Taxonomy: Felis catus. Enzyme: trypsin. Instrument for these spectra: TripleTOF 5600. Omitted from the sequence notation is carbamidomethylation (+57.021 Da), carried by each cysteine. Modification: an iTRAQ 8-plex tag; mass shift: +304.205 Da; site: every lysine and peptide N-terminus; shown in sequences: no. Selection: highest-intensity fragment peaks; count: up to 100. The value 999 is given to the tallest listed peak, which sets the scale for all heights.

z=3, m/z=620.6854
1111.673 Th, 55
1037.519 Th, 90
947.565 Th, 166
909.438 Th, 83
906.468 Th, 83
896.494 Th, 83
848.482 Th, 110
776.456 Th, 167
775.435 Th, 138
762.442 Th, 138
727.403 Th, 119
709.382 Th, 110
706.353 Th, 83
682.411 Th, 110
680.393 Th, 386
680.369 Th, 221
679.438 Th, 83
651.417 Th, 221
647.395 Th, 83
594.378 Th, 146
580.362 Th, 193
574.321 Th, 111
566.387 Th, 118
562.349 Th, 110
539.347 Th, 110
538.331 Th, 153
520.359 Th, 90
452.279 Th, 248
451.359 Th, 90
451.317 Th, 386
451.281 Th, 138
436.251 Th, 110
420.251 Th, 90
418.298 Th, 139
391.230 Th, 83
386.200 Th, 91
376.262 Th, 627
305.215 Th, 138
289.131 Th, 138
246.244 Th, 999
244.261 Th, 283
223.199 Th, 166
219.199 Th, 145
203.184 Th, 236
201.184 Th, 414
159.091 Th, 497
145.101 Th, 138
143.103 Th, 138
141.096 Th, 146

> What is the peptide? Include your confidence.
* FLDPAVWFEK - 99%

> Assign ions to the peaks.
y1 = 451.317; y2 = 580.362; b1 = 452.279; b3 = 680.393; b5 = 848.482; b6 = 947.565; y2-H2O = 562.349; y4-NH3 = 896.494; immonium W = 159.091; whole tag = 305.215

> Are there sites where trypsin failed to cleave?
None were missed.

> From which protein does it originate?
Serine-protein kinase ATM (ATM, A0ABI7XHH9), residues 2840 to 2849.

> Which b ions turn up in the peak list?
b1, b3, b5 and b6.

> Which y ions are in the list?
y1 and y2.